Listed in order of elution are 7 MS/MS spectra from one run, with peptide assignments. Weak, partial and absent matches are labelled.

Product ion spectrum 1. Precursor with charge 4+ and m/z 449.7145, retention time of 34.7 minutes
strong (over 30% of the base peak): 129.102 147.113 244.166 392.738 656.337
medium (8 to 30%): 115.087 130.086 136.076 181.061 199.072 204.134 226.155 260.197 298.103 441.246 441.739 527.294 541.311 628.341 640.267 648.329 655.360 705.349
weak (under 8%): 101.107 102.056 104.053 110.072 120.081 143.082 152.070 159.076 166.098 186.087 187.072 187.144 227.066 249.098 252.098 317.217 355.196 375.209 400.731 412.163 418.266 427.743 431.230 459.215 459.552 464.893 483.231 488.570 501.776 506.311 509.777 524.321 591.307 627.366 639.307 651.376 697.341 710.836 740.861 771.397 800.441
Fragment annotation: [(147.113, "y1 +K"), (204.134, "y2 +G"), (317.217, "y3 +I"), (418.266, "y4 +T"), (509.777, "y9++"), (591.307, "y10++ +Y"), (648.329, "y11++ +N"), (705.349, "y12++ +N"), (740.861, "y13++ +A"), (129.102, "y1-H2O"), (130.086, "y1-NH3"), (227.066, "b2-H2O"), (298.103, "b3-H2O"), (102.056, "a1"), (101.107, "imm. K"), (110.072, "imm. H"), (136.076, "imm. Y")]
Peptide: EDAANNYARGH[+15.9949]YTIGK (moderate)
Precursor neutral mass: 1794.829 Da

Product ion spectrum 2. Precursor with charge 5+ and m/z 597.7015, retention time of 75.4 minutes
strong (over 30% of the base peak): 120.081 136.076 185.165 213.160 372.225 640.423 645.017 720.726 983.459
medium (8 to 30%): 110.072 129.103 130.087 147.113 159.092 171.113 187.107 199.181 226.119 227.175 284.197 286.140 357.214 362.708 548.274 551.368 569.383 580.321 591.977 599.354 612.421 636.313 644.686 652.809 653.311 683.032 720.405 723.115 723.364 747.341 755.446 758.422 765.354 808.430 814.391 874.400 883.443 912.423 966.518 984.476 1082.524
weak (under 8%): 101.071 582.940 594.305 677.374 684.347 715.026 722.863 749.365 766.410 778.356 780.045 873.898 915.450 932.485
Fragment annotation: [(147.113, "y1 +K"), (372.225, "y3 +PQ"), (599.354, "y5 +NL"), (755.446, "y7 +GV"), (580.321, "y11++"), (684.347, "y13++ +AH"), (780.045, "y22+++"), (171.113, "b2 +LG"), (286.140, "b3 +D"), (548.274, "b5 +VY"), (129.103, "y1-H2O"), (130.087, "y1-NH3"), (594.305, "precursor-NH3^5"), (101.071, "imm. Q"), (110.072, "imm. H"), (120.081, "imm. F"), (136.076, "imm. Y")]
Peptide: LGDVYVN[+0.9840]DAFGTAHRAHSSMVGVNLPQK (very low)
Precursor neutral mass: 2983.471 Da

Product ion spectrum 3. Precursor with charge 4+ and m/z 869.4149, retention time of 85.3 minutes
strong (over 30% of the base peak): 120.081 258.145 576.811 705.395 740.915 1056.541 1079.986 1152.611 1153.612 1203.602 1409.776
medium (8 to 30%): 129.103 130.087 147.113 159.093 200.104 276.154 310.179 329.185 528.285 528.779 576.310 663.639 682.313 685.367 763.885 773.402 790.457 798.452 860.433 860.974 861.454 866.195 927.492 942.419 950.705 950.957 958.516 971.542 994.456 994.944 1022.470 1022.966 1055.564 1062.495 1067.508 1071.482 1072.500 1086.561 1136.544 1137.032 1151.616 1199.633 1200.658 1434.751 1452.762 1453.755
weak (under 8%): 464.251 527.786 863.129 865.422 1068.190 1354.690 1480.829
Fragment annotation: [(147.113, "y1 +K"), (276.154, "y2 +E"), (994.456, "y17++"), (1022.966, "y18++ +G"), (682.313, "y18+++"), (1079.986, "y19++ +N"), (1136.544, "y20++ +I"), (685.367, "b6"), (798.452, "b7 +L"), (927.492, "b8 +E"), (464.251, "b8++"), (1056.541, "b9 +E"), (528.779, "b9++"), (1203.602, "b10 +F"), (129.103, "y1-H2O"), (130.087, "y1-NH3"), (258.145, "y2-H2O"), (1071.482, "y19-NH3++"), (120.081, "imm. F")]
Peptide: TNRLAELEEFINGPNN[+0.9840]AHIQQVGDRCYDEK (low); else TNRLAELEEFINGPN[+0.9840]NAHIQQVGDRCYDEK (very low); else TNRLAELEEFIN[+0.9840]GPNNAHIQQVGDRCYDEK (very low)
Precursor neutral mass: 3473.630 Da

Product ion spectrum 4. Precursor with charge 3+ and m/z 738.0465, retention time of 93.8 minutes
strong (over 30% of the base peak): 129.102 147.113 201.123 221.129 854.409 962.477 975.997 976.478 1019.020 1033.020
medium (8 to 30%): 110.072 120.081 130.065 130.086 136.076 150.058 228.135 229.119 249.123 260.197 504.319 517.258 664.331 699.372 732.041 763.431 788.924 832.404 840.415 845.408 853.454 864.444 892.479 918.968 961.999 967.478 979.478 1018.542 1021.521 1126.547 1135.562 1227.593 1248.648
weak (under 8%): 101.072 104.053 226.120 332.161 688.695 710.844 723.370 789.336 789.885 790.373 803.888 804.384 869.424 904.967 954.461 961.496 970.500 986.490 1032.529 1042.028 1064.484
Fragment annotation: [(147.113, "y1 +K"), (260.197, "y2 +I"), (504.319, "y4 +PF"), (970.500, "y16++"), (699.372, "y17+++ +R"), (789.336, "b7"), (710.844, "b12++"), (803.888, "b13++ +W"), (854.409, "b14++ +T"), (976.478, "b16++ +PF"), (1033.020, "b17++ +I"), (129.102, "y1-H2O"), (130.086, "y1-NH3"), (961.496, "y16-H2O++"), (961.999, "y16-NH3++"), (845.408, "b14-H2O++"), (732.041, "precursor-NH3+++"), (101.072, "imm. Q"), (120.081, "imm. F"), (804.384, "b13++ 13C")]
Peptide: DRSAEETFQLSRWTPFIK as its M+1 isotope (high)
PTMs: none
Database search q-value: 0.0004
Precursor neutral mass: 2211.118 Da (M+1 peak)
Order not shown by the fragments: S3-T7, F8-R12, P15-F16

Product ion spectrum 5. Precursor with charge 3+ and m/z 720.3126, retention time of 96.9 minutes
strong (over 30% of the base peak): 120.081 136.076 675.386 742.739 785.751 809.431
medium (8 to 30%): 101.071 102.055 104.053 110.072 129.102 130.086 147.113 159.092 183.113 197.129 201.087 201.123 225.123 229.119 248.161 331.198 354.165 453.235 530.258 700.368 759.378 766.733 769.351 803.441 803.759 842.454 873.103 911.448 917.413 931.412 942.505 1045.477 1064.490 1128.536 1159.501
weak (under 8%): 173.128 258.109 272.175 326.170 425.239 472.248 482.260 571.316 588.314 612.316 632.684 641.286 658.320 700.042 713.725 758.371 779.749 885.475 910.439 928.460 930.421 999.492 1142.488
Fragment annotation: [(147.113, "y1 +K"), (530.258, "y6"), (658.320, "y7 +Q"), (917.413, "y9 +MQ"), (1064.490, "y10 +F"), (229.119, "b2 +ID"), (129.102, "y1-H2O"), (130.086, "y1-NH3"), (641.286, "y7-NH3"), (769.351, "y8-NH3"), (201.123, "a2"), (101.071, "imm. Q"), (102.055, "imm. E"), (104.053, "imm. M"), (120.081, "imm. F"), (136.076, "imm. Y")]
Peptide: IDCDNLEQYFMQQGGGPDK as its M+1 isotope (moderate); else IDCDN[+0.9840]LEQYFMQQGGGPDK (very low)
Precursor neutral mass: 2157.916 Da (M+1 peak)

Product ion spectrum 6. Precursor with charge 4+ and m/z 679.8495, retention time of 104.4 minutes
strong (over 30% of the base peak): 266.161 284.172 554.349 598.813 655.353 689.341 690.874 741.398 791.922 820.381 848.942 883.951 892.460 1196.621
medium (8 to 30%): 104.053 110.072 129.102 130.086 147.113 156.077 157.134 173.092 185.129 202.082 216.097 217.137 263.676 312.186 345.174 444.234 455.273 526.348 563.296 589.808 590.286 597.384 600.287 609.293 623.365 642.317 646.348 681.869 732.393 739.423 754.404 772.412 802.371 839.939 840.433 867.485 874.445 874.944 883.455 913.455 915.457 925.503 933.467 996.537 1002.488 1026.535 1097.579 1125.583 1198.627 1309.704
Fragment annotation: [(147.113, "y1 +K"), (284.172, "y2 +H"), (739.423, "y6"), (925.503, "y7 +W"), (996.537, "y8 +A"), (1125.583, "y9 +E"), (563.296, "y9++"), (1196.621, "y10 +A"), (598.813, "y10++"), (1309.704, "y11 +I"), (655.353, "y11++"), (690.874, "y12++ +A"), (741.398, "y13++ +T"), (791.922, "y14++ +T"), (848.942, "y15++ +N"), (892.460, "y16++ +S"), (455.273, "b4"), (689.341, "b6 +VC[+31.9898]"), (345.174, "b6++"), (820.381, "b7 +M"), (933.467, "b8 +L"), (129.102, "y1-H2O"), (130.086, "y1-NH3"), (266.161, "y2-H2O"), (589.808, "y10-H2O++"), (646.348, "y11-H2O++"), (681.869, "y12-H2O++"), (732.393, "y13-H2O++"), (839.939, "y15-H2O++"), (840.433, "y15-NH3++"), (883.455, "y16-H2O++"), (883.951, "y16-NH3++"), (802.371, "b7-H2O"), (915.457, "b8-H2O"), (1002.488, "b9-H2O"), (609.293, "b11-H2O++"), (157.134, "internal AI-CO"), (173.092, "internal TA"), (185.129, "internal AI"), (202.082, "internal SN"), (216.097, "internal NT"), (104.053, "imm. M"), (110.072, "imm. H")]
Peptide: VQRAVC[+31.9898]MLSNTTAIAEAWARLDHK (high)
PTMs: dioxidation on C6
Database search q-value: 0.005
Precursor neutral mass: 2715.369 Da
Order not shown by the fragments: V1-A4, V5-C6, A19-D22

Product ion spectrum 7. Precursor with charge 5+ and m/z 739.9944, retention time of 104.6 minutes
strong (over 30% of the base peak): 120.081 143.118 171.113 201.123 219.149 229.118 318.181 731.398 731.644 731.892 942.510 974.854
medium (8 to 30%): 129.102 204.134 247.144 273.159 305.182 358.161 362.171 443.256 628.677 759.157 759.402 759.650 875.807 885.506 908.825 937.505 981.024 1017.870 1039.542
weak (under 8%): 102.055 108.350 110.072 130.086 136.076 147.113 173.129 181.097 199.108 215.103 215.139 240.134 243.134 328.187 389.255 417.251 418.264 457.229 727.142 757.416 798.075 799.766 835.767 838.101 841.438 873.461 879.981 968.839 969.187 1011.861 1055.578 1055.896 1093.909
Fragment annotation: [(147.113, "y1 +K"), (204.134, "y2 +G"), (305.182, "y3 +T"), (418.264, "y4 +I"), (885.506, "y8"), (443.256, "y8++"), (942.510, "y16++"), (628.677, "y16+++"), (799.766, "y20+++"), (838.101, "y21+++ +D"), (875.807, "y22+++ +I"), (908.825, "y23+++ +V"), (974.854, "y25+++ +PT"), (1017.870, "y26+++ +E"), (1093.909, "y28+++ +DL"), (171.113, "b2 +AV"), (318.181, "b3 +F"), (417.251, "b4 +V"), (129.102, "y1-H2O"), (130.086, "y1-NH3"), (201.123, "y4-NH3++"), (143.118, "a2"), (389.255, "a4"), (181.097, "internal PT-H2O"), (199.108, "internal PT"), (215.103, "internal VD"), (215.139, "internal IT"), (219.149, "internal VF-CO"), (229.118, "internal DL"), (243.134, "internal LE"), (247.144, "internal VF"), (328.187, "internal VDL"), (358.161, "internal DLE"), (362.171, "internal FVD"), (457.229, "internal VDLE"), (102.055, "imm. E"), (110.072, "imm. H"), (120.081, "imm. F"), (136.076, "imm. Y")]
Peptide: AVFVDLEPTVIDEIRN[+0.9840]GPYRQLFHPEQLITGK (high)
PTMs: deamidation on N16
Precursor neutral mass: 3694.936 Da
Order not shown by the fragments: A1-V2, D5-L6, P8-T9, E13-N16, G17-H24, P25-L28

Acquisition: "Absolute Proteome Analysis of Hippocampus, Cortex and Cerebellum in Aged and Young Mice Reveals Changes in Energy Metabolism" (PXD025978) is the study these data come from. Sample origin: Mus musculus. Recorded for this sample: strain: C57BL/10J; extract: SDS lysate, MED FASP LysC and trypsin digest. Digestion enzyme: trypsin. Mass spectrometer: Q Exactive HF. Fragmentation method: HCD.